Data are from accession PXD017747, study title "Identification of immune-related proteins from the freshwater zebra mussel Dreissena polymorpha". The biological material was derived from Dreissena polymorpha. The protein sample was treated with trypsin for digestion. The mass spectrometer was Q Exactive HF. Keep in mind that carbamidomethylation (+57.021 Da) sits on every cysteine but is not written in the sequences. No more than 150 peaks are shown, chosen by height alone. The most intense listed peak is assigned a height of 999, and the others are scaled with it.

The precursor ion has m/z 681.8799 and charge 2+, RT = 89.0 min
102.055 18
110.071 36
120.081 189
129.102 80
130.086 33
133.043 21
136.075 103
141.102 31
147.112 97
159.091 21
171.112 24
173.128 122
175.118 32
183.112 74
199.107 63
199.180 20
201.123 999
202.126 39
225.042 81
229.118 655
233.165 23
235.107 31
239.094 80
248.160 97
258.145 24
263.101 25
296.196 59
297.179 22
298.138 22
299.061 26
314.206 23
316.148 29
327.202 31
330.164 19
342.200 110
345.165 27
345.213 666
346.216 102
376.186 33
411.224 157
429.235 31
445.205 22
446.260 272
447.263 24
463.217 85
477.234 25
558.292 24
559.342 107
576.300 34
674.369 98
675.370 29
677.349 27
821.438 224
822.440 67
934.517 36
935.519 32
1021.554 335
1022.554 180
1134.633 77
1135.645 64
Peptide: DLISLFDITPTK (confident, 99%)
Calculated mass: 1361.7442 Da; Precursor mass error: +0.7 ppm; Share of listed intensity explained: 84%; Protein: VWFA domain-containing protein (DPMN_110433, A0A9D4KCK5); Location: 333-344; Species: Dreissena polymorpha; Observed mass: 1361.745 Da; Order not shown by the fragments: D1-L2
Matched peaks:
* 120.08 = imm(F)
* 129.10 = y1-H2O
* 130.09 = y1-NH3
* 147.11 = y1
* 171.11 = int(TP-CO)
* 199.11 = int(TP)
* 201.12 = a2
* 202.13 = a2 iso1
* 229.12 = b2
* 235.11 = int(FD-CO)
* 248.16 = y2
* 263.10 = int(FD)
* 314.21 = a3
* 327.20 = y3-H2O
* 330.16 = int(DIT)
* 342.20 = b3
* 345.21 = y3
* 346.22 = y3 iso1
* 376.19 = int(LFD)
* 411.22 = y7 2+
* 429.24 = b4
* 446.26 = y4
* 447.26 = y4 iso1
* 463.22 = int(SLFD)
* 477.23 = int(FDIT)
* 559.34 = y5
* 674.37 = y6
* 675.37 = y6 iso1
* 821.44 = y7
* 822.44 = y7 iso1
* 934.52 = y8
* 935.52 = y8 iso1
* 1021.55 = y9
* 1022.55 = y9 iso1
* 1134.63 = y10
* 1135.65 = y10 iso1